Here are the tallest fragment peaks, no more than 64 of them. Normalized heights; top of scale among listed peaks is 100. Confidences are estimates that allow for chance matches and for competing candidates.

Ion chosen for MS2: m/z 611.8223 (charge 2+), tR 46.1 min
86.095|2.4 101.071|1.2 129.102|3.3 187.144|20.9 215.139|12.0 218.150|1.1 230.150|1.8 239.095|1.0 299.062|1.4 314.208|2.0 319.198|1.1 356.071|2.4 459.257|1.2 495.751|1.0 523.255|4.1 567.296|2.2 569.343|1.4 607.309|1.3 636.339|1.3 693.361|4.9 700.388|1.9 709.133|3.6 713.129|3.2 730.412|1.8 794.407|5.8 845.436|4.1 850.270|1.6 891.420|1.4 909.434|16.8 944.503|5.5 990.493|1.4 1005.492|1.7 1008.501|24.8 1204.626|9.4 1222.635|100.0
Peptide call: TIVDTGIGM(+15.99)TKA
How sure: toss-up
Runners-up: TLVDTGIGM(+15.99)TKA (toss-up)
I/L variants: identical fragment masses.
Neutral mass: 1221.630 Da
Labelled peaks (best match):
86.095|2.4 [immonium L/I] 101.071|1.2 [?] 129.102|3.3 [?] 187.144|20.9 [a_2] 215.139|12.0 [b_2] 218.150|1.1 [y_2] 230.150|1.8 [int(TK)] 239.095|1.0 [?] 299.062|1.4 [?] 314.208|2.0 [b_3] 319.198|1.1 [y_3] 356.071|2.4 [?] 459.257|1.2 [y_5-CH4SO] 495.751|1.0 [y_10-H2O²⁺] 523.255|4.1 [y_5] 567.296|2.2 [b_11²⁺] 569.343|1.4 [?] 607.309|1.3 [?] 636.339|1.3 [y_6] 693.361|4.9 [y_7] 700.388|1.9 [b_7] 709.133|3.6 [?] 713.129|3.2 [?] 730.412|1.8 [y_8-CH4SO] 794.407|5.8 [y_8] 845.436|4.1 [y_9-CH4SO] 850.270|1.6 [?] 891.420|1.4 [y_9-H2O] 909.434|16.8 [y_9] 944.503|5.5 [y_10-CH4SO] 990.493|1.4 [y_10-H2O] 1005.492|1.7 [b_10] 1008.501|24.8 [y_10] 1204.626|9.4 [?] 1222.635|100.0 [parent]

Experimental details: Biological source: Homo sapiens. HLA-I complexes from SK-N-MC/HLA-A*02:01 cells were immunoprecipitated (bb7.2 then w6/32) and acid-eluted. Peptides were fractionated on monolithic C18 RP-HPLC into pools, then analysed label-free on an Orbitrap Fusion. Conditions of this sample: run type: fraction series; strain: SK-N-MC expressing HLA-A*02:01; material: cells; health: Ewing sarcoma; treatment: untreated; extract: HLA class I peptides (bb7.2 immunoprecipitation); fraction: 8. The peptides were measured without protease digestion. The mass spectrometer used for acquisition was Orbitrap Fusion.